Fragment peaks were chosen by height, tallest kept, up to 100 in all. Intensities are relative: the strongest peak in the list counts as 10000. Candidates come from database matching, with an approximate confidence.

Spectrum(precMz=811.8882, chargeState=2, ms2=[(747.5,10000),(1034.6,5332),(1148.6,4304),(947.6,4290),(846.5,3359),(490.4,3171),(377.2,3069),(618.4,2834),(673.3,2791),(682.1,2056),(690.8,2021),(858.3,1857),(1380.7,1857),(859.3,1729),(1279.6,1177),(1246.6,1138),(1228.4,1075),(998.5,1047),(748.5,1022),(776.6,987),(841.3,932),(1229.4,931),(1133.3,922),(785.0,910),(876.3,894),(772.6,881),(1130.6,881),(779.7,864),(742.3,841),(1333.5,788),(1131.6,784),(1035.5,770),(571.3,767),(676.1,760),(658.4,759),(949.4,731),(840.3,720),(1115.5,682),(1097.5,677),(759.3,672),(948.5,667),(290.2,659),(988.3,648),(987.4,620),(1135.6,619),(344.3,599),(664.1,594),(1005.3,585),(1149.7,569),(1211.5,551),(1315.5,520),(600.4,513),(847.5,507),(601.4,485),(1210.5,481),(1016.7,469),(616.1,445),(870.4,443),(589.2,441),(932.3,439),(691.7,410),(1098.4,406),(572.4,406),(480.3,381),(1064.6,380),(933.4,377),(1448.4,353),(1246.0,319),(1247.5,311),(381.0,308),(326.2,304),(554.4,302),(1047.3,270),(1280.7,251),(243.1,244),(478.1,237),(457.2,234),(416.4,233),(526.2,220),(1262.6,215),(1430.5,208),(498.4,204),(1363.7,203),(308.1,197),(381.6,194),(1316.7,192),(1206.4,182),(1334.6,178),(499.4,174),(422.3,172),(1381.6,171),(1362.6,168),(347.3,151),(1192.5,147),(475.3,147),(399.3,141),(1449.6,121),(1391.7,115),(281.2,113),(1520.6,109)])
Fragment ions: 290.2 is y2 +DR; 377.2 is y3 +S; 490.4 is y4 +L; 618.4 is y5 +Q; 747.5 is y6 +E; 846.5 is y7 +V; 947.6 is y8 +T; 1034.6 is y9 +S; 1148.6 is y10 +N; 1279.6 is y11 +M; 1380.7 is y12 +T; 690.8 is y12 2+; 243.1 is b2 +LQ(+0.98); 344.3 is b3 +T; 475.3 is b4 +M; 876.3 is b8; 1246.6 is b11 +EQL; 600.4 is y5-H2O; 1130.6 is y10-H2O; 1262.6 is y11-NH3; 1362.6 is y12-H2O; 1363.7 is y12-NH3; 682.1 is y12-H2O 2+; 326.2 is b3-H2O; 457.2 is b4-H2O; 571.3 is b5-H2O; 658.4 is b6-H2O; 759.3 is b7-H2O; 987.4 is b9-H2O; 1115.5 is b10-H2O; 748.5 is y6 isotope; 847.5 is y7 isotope; 948.5 is y8 isotope; 1035.5 is y9 isotope; 1149.7 is y10 isotope; 1247.5 is b11 isotope; 1280.7 is y11 isotope; 1381.6 is y12 isotope
Best match: LQ(+0.98)TMNSTVEQLSDR - 0.95
Modifications: deamidation on Q2 | Formula: C65H111N19O27S | Error: +0.1 ppm | Share of listed intensity explained: 63% | Cleavages seen: 11 of 13 | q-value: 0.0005 | Precursor neutral mass: 1621.762 Da | Order taken from the database: L1-Q2, D13-R14

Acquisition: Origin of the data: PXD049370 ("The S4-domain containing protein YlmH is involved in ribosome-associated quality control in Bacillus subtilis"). The material is from Bacillus subtilis subsp. subtilis str. 168. Experimental condition: strain: 168; material: cells; medium: LB; extract: anti-FLAG affinity pull-down, in-gel tryptic digest. The protein sample was treated with trypsin for digestion. Run on Q Exactive Plus. Fragments were measured at unit resolution, so match them within 0.5 m/z.